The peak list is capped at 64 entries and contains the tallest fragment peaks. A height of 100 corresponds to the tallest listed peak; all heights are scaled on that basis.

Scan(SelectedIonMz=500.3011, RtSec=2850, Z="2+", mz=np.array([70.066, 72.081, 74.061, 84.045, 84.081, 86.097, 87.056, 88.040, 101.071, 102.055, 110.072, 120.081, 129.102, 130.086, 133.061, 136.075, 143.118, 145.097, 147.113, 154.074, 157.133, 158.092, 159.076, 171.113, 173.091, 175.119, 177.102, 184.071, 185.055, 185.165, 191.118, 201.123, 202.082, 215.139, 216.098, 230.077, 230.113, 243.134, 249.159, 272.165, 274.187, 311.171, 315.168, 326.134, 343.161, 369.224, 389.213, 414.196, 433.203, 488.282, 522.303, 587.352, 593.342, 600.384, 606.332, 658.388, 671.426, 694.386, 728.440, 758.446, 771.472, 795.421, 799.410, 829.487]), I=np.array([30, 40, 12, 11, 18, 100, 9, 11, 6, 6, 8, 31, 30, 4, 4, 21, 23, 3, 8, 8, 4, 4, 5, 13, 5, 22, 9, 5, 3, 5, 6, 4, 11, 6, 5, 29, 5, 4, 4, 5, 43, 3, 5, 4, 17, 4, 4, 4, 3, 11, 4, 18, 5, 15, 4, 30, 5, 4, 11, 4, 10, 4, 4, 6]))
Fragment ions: 175.119 = y1+ | 600.384 = y6+ | 671.426 = y7+ | 728.440 = y8+ | 829.487 = y9+ | 171.113 = b2+ | 158.092 = y1-NH3+ | 311.171 = b4-H2O+ | 694.386 = b9-H2O+ | 143.118 = a2+ | 230.113 = int(TGA) | 72.081 = imm V | 74.061 = imm T | 86.097 = imm L/I
Shortlist:
  GLTGAVGGVIR (firm, 99%)
Modified residues: none; Molecular formula: C43H78N14O13; Theoretical neutral mass: 998.5873 Da; Intensity explained: 35%; Precursor neutral mass: 998.588 Da
Likely interfering peptide: NDLAVVDVR, 2+, precursor 500.78. Ions: 230.077 = b2+ | 274.187 = y2+ | 343.161 = b3+ | 389.213 = y3+ | 414.196 = b4+ | 488.282 = y4+ | 587.352 = y5+ | 658.388 = y6+ | 771.472 = y7+

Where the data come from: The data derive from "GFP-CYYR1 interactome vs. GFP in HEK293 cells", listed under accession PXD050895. Source species: Homo sapiens. Sample details: strain: HEK293; material: cell lysate; extract: GFP-Trap affinity pull-down. Proteins were subjected to digestion with trypsin. The instrument was Q Exactive HF-X, and the fragmentation method was HCD.